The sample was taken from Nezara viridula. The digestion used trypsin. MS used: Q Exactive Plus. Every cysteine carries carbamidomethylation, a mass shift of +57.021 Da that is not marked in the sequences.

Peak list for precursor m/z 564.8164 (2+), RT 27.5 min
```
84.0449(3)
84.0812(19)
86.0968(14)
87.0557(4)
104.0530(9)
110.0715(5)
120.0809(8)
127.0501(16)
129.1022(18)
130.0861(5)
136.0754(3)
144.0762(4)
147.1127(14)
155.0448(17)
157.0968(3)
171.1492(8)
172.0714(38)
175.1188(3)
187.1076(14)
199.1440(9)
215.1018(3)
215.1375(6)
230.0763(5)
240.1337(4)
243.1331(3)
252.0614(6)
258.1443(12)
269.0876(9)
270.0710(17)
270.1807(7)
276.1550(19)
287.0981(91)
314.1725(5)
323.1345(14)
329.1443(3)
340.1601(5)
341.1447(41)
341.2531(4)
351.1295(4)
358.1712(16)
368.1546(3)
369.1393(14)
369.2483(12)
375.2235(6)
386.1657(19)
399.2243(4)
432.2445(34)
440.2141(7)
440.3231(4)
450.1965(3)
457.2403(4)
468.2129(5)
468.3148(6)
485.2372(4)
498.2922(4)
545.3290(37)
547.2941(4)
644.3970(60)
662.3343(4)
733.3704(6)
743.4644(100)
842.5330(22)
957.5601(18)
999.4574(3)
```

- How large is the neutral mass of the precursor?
  1127.618 Da [(m/z − 1.00728) × 2].

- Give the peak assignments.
  147.11 y1 | 276.16 y2 | 375.22 y3 | 432.24 y4 | 545.33 y5 | 644.40 y6 | 743.46 y7 | 842.53 y8 | 957.56 y9 | 172.07 b2 | 287.10 b3 | 386.17 b4 | 485.24 b5 | 129.10 y1-H2O | 130.09 y1-NH3 | 258.14 y2-H2O | 155.04 b2-NH3 | 269.09 b3-H2O | 270.07 b3-NH3 | 368.15 b4-H2O | 369.14 b4-NH3 | 468.21 b5-NH3 | 144.08 a2 | 358.17 a4 | 457.24 a5 | 157.10 internal GV | 171.15 internal VV-CO | 187.11 internal DV-CO | 199.14 internal VV | 215.10 internal DV | 230.08 internal ND | 270.18 internal VLG | 314.17 internal DVV | 329.14 internal NDV | 369.25 internal VVLG | 399.22 internal LGVE | 84.04 imm(E-H2O) | 84.08 imm(K-NH3) | 86.10 imm(L/I) | 87.06 imm(N)

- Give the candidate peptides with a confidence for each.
  #1 GNDVVVLGVEK - 99%

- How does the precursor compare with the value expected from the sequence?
  Using the theoretical m/z of 564.8166, one obtains an error of -0.3 ppm.

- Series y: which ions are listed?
  y1, y2, y3, y4, y5, y6, y7, y8 and y9.

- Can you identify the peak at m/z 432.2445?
  For m/z 432.2445, the assignment is y4: the last 4 residues (GVEK), charge 1+.